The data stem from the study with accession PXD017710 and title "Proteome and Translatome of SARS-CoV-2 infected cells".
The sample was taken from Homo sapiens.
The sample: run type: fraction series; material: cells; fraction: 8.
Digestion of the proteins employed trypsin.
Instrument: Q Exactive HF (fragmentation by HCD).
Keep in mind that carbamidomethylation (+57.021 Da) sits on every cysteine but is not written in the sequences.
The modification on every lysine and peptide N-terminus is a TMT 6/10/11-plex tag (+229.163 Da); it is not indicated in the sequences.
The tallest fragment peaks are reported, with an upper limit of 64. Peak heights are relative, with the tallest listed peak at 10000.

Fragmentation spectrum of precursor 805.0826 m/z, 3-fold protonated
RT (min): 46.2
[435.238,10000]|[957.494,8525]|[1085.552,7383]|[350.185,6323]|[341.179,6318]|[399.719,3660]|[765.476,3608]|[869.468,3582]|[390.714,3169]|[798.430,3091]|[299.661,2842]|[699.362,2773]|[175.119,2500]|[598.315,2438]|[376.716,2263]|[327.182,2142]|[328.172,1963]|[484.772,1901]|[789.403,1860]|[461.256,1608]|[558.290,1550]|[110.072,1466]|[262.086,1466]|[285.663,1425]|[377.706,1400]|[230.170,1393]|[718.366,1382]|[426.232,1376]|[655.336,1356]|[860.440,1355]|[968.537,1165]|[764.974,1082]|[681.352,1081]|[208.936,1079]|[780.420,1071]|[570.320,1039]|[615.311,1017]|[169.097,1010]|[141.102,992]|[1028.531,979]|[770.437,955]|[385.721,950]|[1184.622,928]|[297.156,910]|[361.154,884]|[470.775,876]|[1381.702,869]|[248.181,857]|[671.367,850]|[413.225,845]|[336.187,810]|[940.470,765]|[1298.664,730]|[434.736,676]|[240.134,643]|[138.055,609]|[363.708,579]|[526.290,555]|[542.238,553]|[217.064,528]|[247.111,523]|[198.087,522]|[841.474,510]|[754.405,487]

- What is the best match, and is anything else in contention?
  SGSHTVAVM[+15.9949]NVGAPAAGMNAAVR
Chance of being right: 0.99

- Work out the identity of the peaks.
  435.238	b(7)++
957.494	y(10)
1085.552	y(12)
350.185	b(5)++
341.179	b(5)-H2O++
399.719	b(6)++
869.468	b(7)
390.714	b(6)-H2O++
798.430	b(6)
299.661	b(4)++
699.362	b(5)
175.119	y(1)
598.315	b(4)
484.772	b(8)++
789.403	y(8)
461.256	b(3)
558.290	b(9)++
110.072	Imm-H
262.086	internal M[+15.9949]N
230.170	intact tag
718.366	y(7)
426.232	b(7)-H2O++
860.440	y(9)
968.537	b(8)
681.352	b(5)-H2O
780.420	b(6)-H2O
570.320	a(4)
615.311	b(10)++
169.097	internal AP
141.102	internal AP-CO
1028.531	y(11)
770.437	a(6)
1184.622	y(13)
297.156	internal GAPA
361.154	internal VM[+15.9949]N
1381.702	y(15)-CH4SO
671.367	a(5)
940.470	y(10)-NH3
1298.664	y(14)
240.134	internal APA
542.238	internal PAAGMN
247.111	internal VM[+15.9949]
841.474	a(7)

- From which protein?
  ATP-dependent 6-phosphofructokinase, muscle type (PFKM, P08237), residues 398 to 420.

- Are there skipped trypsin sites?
  Missed sites: 0.

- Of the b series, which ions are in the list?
  b3, b4, b5, b6, b7, b8, b9 and b10.

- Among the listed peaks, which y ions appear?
  y1, y7, y8, y9, y10, y11, y12, y13 and y14.